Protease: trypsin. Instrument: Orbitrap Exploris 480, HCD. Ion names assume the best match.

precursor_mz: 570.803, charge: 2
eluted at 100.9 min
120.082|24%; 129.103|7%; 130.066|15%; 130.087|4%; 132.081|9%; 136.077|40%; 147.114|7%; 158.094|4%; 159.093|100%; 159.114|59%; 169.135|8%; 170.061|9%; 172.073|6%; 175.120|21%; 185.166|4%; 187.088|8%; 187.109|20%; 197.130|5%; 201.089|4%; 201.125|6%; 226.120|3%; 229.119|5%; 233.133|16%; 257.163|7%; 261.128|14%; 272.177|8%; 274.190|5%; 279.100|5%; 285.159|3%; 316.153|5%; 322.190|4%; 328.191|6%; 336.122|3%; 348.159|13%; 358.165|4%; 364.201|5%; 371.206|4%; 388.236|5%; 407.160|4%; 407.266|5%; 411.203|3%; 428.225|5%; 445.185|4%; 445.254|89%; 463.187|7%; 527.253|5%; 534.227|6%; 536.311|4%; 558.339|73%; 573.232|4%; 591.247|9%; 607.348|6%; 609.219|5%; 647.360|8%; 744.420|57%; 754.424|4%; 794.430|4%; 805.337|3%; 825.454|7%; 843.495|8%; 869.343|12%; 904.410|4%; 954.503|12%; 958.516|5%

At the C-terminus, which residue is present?
Residue: lysine (K).

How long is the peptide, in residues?
10 residues.

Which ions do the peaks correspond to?
120.082 [Imm-F], 129.103 [y1-H2O], 130.087 [y1-NH3], 147.114 [y1], 159.114 [a2], 187.109 [b2], 316.153 [b3], 407.266 [y3], 536.311 [y4], 607.348 [y5], 754.424 [y6], 825.454 [y7], 954.503 [y8]

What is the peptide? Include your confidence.
SVEAFAEFIK (prob. 99%)